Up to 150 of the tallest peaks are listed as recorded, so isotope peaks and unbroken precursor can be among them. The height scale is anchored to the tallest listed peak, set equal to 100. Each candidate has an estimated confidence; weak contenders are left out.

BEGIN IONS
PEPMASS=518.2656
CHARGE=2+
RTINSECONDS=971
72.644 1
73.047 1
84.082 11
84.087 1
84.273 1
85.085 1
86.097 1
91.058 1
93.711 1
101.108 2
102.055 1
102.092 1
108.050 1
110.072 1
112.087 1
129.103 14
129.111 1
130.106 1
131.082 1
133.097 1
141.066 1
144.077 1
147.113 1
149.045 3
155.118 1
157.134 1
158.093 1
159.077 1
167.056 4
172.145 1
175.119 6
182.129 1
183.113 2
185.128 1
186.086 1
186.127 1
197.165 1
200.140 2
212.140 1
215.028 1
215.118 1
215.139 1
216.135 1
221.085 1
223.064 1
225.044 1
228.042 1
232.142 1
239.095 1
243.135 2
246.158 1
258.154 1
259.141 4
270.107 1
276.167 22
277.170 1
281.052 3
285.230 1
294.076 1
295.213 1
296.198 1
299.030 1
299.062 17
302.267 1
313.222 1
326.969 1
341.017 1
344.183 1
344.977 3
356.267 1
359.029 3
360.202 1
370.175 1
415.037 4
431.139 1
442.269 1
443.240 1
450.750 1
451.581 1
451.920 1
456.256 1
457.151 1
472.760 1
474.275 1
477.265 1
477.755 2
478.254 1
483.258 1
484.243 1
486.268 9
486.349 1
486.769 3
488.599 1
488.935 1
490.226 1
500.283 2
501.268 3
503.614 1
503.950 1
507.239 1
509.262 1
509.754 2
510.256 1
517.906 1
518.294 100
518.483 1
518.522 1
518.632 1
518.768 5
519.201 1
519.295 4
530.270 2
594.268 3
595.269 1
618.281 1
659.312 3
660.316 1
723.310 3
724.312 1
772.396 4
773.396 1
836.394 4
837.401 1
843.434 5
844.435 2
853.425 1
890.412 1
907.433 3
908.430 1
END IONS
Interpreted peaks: 175.119 = y(1)+ +R; 246.158 = y(2)+ +A; 360.202 = y(3)+ +N; 507.239 = y(4)+ +M[Oxidation]; 594.268 = y(5)+ +S; 723.310 = y(6)+ +E; 836.394 = y(7)+ +I; 907.433 = y(8)+ +A; 200.140 = b(2)+ +KA; 313.222 = b(3)+ +I; 442.269 = b(4)+ +E; 158.093 = y(1)-NH3+; 443.240 = y(4)-CH4SO+; 530.270 = y(5)-CH4SO+; 772.396 = y(7)-CH4SO+; 843.434 = y(8)-CH4SO+; 890.412 = y(8)-NH3+; 182.129 = b(2)-H2O+; 183.113 = b(2)-NH3+; 295.213 = b(3)-H2O+; 296.198 = b(3)-NH3+; 659.312 = b(6)-NH3+; 101.108 = a(1)+; 172.145 = a(2)+; 285.230 = a(3)+; 486.268 = prec-CH4SO++; 509.262 = prec-H2O++; 509.754 = prec-NH3++; 84.082 = Imm-K-NH3; 86.097 = Imm-L/I; 102.055 = Imm-E; 112.087 = Imm-R-NH3; 85.085 = Imm-K-NH3 iso1; 486.769 = prec-CH4SO++ iso1; 510.256 = prec-NH3++ iso1; 595.269 = y(5)+ iso1; 660.316 = b(6)-NH3+ iso1; 724.312 = y(6)+ iso1; 773.396 = y(7)-CH4SO+ iso1; 837.401 = y(7)+ iso1; 844.435 = y(8)-CH4SO+ iso1; 908.430 = y(8)+ iso1
Matches:
#1 KAIESM[Oxidation]NAR | 99%
PTMs: oxidation on M6; Share of listed intensity explained: 26%; Bonds covered: 8 of 8; Neutral mass: 1034.517 Da

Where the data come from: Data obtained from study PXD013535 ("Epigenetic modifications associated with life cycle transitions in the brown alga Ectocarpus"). This sample is of Ectocarpus siliculosus origin. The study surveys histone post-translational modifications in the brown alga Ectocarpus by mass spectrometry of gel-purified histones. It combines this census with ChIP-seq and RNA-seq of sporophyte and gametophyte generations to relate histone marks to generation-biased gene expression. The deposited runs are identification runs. The sample: strain: Ec32; material: histones from isolated nuclei; extract: acid-extracted histones, SDS-PAGE gel band, protease digest. Protein digestion was performed with trypsin. Run on Q Exactive HF-X, fragmented with HCD.